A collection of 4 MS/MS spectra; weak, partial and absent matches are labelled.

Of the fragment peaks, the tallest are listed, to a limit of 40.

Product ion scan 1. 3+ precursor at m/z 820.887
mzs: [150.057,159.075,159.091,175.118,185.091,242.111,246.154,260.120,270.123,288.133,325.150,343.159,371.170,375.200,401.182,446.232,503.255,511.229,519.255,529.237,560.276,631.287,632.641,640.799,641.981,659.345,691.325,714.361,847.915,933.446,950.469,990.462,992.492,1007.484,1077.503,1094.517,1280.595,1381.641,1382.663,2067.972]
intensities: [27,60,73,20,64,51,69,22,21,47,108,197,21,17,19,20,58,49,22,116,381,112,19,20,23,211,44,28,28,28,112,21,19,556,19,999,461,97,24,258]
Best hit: unassigned

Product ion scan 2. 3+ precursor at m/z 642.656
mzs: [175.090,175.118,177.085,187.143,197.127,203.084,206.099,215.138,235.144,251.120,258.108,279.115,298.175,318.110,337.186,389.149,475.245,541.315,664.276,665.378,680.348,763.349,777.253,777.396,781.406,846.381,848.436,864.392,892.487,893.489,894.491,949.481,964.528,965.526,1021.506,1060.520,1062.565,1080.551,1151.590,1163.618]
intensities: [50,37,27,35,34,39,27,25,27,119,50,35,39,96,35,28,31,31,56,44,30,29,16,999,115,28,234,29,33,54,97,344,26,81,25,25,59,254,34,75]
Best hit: unidentified

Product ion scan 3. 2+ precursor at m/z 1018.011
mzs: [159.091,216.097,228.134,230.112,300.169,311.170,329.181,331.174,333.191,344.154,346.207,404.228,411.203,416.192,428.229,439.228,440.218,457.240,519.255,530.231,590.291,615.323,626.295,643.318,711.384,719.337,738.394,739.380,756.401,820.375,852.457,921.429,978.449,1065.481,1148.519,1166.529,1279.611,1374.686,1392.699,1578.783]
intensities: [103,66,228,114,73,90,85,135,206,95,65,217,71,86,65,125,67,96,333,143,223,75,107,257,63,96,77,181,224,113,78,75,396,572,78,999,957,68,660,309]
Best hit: no peptide assigned

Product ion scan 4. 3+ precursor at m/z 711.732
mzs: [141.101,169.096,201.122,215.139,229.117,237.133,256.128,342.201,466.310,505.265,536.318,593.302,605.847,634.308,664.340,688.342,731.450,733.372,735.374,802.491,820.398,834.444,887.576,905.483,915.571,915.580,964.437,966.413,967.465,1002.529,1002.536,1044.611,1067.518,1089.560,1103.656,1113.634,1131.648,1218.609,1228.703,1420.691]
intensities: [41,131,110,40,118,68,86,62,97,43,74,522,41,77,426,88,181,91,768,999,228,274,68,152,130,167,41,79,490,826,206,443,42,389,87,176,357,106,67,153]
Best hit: not identified

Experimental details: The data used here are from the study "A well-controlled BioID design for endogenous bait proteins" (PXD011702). Sample species: Homo sapiens. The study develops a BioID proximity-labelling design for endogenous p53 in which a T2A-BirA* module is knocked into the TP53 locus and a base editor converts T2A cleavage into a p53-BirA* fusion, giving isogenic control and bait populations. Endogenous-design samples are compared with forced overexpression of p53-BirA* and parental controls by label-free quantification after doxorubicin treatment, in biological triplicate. Peptides were produced with trypsin as the protease. Spectrometer: Q Exactive. Fragments with a clear isotope pattern were recalculated as singly charged ions.